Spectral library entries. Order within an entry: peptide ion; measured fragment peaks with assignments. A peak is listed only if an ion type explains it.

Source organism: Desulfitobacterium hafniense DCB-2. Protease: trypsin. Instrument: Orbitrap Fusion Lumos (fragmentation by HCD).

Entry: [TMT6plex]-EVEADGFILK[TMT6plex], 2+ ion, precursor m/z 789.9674
```text
120.082 [8] (Imm-F)
229.120 [4] (int(VE))
230.172 [100] (tag ion)
318.184 [4] (int(GFI))
320.127 [5] (int(DGF))
331.220 [33] (a1)
359.216 [77] (b1)
376.279 [62] (y1)
391.165 [3] (int(ADGF))
430.290 [18] (a2)
458.285 [33] (b2)
489.364 [49] (y2)
559.334 [13] (a3)
587.329 [53] (b3)
602.449 [22] (y3)
630.371 [6] (a4)
658.367 [17] (b4)
749.519 [9] (y4)
755.383 [4] (b5-H2O)
773.394 [79] (b5)
780.962 [5] (p-H2O 2+)
806.540 [59] (y5)
830.417 [51] (b6)
921.569 [13] (y6)
949.491 [45] (a7)
959.474 [5] (b7-H2O)
977.486 [74] (b7)
992.606 [21] (y7)
1062.576 [8] (a8)
1090.571 [40] (b8)
1103.640 [4] (y8-H2O)
1121.649 [17] (y8)
1175.662 [2] (a9)
1203.656 [16] (b9)
1220.718 [13] (y9)
```
How sure: very strong, 99%

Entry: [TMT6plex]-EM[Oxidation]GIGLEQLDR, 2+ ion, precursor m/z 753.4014
```text
158.094 [4] (y1-NH3)
175.120 [32] (y1)
230.172 [21] (tag ion)
273.122 [5] (y2-NH3)
290.148 [2] (y2)
331.221 [21] (a1)
359.216 [14] (b1)
386.207 [3] (y3-NH3)
403.234 [2] (y3)
442.254 [3] (b2-CH4SO)
499.276 [7] (b3-CH4SO)
514.267 [2] (y4-NH3)
531.293 [9] (y4)
563.275 [2] (b3)
612.361 [7] (b4-CH4SO)
660.337 [2] (y5)
669.383 [16] (b5-CH4SO)
676.360 [2] (b4)
721.402 [100] (p-CH4SO 2+)
733.382 [5] (b5)
782.468 [10] (b6-CH4SO)
830.444 [8] (y7)
846.468 [3] (b6)
911.511 [13] (b7-CH4SO)
943.528 [3] (y8)
975.510 [3] (b7)
1000.550 [15] (y9)
1039.572 [7] (b8-CH4SO)
1083.588 [19] (y10-CH4SO)
1103.570 [2] (b8)
1267.679 [9] (b10-CH4SO)
```
How sure: very strong, 99%

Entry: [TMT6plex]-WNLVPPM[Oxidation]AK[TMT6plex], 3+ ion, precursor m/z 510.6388
```text
167.119 [3] (int(PP-CO))
195.114 [3] (int(PP))
230.172 [21] (tag ion)
245.097 [5] (int(PM[Oxidation]))
265.680 [3] (y3-CH4SO 2+)
297.680 [2] (y3 2+)
314.207 [30] (y4-CH4SO 2+)
342.151 [3] (int(PPM[Oxidation]))
346.207 [33] (y4 2+)
362.734 [30] (y5-CH4SO 2+)
376.278 [17] (y1)
388.257 [5] (a1)
394.733 [29] (y5 2+)
416.253 [16] (b1)
447.316 [34] (y2)
502.301 [10] (a2)
530.296 [100] (b2)
530.353 [29] (y3-CH4SO)
576.342 [1] (y3-H2O)
594.352 [10] (y3)
615.386 [39] (a3)
627.407 [41] (y4-CH4SO)
643.381 [74] (b3)
691.405 [13] (y4)
714.455 [9] (a4)
724.460 [24] (y5-CH4SO)
742.449 [25] (b4)
788.459 [8] (y5)
```
How sure: very strong, 99%

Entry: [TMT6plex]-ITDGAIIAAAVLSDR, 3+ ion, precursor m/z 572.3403
```text
115.088 [3] (int(AA-CO))
143.083 [5] (int(AA))
143.119 [3] (int(AV-CO))
157.135 [4] (int(AI-CO))
158.094 [5] (y1-NH3)
171.114 [2] (int(AV))
175.120 [26] (y1)
185.130 [5] (int(AI))
185.166 [2] (int(VL-CO))
201.125 [1] (int(LS))
203.068 [2] (int(SD))
213.162 [1] (int(VL))
214.120 [6] (int(AAA))
230.172 [6] (tag ion)
242.152 [4] (int(GAI))
256.168 [3] (int(IAA))
273.122 [5] (y2-NH3)
284.199 [1] (int(AVL))
290.148 [4] (y2)
313.190 [4] (int(AAAV))
315.262 [3] (a1)
327.205 [2] (int(IAAA))
343.257 [7] (b1)
355.237 [2] (int(GAII))
360.155 [7] (y3-NH3)
377.181 [13] (y3)
444.306 [3] (b2)
472.255 [1] (y4-H2O)
473.239 [4] (y4-NH3)
490.266 [20] (y4)
559.334 [15] (b3)
589.335 [18] (y5)
616.356 [25] (b4)
659.398 [22] (a5)
660.373 [20] (y6)
687.393 [100] (b5)
731.410 [29] (y7)
772.483 [9] (a6)
784.438 [1] (y8-H2O)
800.478 [84] (b6)
802.448 [28] (y8)
913.563 [6] (b7)
915.533 [10] (y9)
984.601 [2] (b8)
```
How sure: very strong, 99%

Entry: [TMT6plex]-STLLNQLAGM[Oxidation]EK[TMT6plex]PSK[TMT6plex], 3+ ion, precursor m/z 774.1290
```text
230.172 [100] (tag ion)
317.205 [12] (b1)
376.278 [24] (y1)
390.258 [10] (a2)
418.252 [19] (b2)
459.315 [16] (y4 2+)
503.342 [12] (a3)
531.338 [33] (b3)
560.365 [59] (y3)
644.424 [31] (b4)
752.795 [27] (p-CH4SO 3+)
753.127 [70] (p-CH4SO 3+ M+1)
758.468 [26] (b5)
886.524 [28] (b6)
971.612 [14] (a7)
999.609 [12] (b7)
1257.762 [13] (y8-CH4SO)
```
How sure: very strong, 99%